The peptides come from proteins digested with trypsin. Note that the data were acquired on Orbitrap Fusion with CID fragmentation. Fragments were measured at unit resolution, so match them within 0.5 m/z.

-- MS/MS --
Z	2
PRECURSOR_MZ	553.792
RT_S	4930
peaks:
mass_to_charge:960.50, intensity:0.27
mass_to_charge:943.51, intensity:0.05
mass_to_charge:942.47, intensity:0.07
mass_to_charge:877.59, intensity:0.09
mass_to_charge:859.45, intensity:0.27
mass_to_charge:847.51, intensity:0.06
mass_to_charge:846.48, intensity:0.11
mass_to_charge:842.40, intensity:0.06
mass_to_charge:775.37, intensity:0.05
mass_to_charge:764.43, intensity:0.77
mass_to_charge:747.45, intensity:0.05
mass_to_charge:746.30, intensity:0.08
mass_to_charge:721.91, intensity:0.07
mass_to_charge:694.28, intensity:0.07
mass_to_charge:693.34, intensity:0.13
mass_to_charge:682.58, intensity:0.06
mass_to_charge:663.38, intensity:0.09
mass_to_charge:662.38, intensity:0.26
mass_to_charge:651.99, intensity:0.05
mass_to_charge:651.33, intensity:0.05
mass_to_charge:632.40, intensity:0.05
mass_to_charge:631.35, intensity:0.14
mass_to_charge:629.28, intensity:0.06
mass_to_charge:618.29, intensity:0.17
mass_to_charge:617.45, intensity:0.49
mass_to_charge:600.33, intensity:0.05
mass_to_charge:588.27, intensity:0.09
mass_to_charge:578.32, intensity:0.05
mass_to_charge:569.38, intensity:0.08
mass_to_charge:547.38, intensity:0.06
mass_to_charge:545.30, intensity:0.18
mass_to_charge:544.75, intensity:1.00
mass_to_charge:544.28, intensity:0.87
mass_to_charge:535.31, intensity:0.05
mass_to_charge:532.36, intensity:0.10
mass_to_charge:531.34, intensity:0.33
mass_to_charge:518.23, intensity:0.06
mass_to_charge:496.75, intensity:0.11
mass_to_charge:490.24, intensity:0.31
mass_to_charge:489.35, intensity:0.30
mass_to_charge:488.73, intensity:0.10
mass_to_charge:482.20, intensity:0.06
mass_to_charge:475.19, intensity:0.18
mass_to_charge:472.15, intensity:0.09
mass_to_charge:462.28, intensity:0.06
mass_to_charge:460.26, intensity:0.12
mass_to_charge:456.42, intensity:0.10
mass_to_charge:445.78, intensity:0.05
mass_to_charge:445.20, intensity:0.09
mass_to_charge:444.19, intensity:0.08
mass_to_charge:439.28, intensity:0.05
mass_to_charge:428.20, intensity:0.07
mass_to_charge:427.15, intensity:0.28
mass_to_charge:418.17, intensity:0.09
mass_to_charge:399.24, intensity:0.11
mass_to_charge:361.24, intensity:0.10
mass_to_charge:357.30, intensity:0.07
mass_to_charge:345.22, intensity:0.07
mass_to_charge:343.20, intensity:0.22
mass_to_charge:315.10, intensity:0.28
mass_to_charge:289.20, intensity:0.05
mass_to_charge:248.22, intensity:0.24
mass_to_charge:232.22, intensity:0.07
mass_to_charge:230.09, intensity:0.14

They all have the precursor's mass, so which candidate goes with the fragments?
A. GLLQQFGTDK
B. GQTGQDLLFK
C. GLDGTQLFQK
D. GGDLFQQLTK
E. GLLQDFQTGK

Select D (GGDLFQQLTK). b and y ions matched: 1 for A, 2 for B, 6 for C, 14 for D and 1 for E.

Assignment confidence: 99%
Assignments: [(544.75, "precursor-H2O++"), (764.43, "y_6"), (617.45, "y_5"), (490.24, "b_5"), (489.35, "y_4"), (315.10, "a_4"), (960.50, "b_9"), (859.45, "b_8"), (248.22, "y_2"), (343.20, "b_4"), (230.09, "b_3"), (496.75, "y_8++"), (361.24, "y_3"), (877.59, "y_7"), (746.30, "b_7"), (942.47, "b_9-H2O"), (462.28, "a_5"), (842.40, "b_8-NH3"), (439.28, "y_7++")]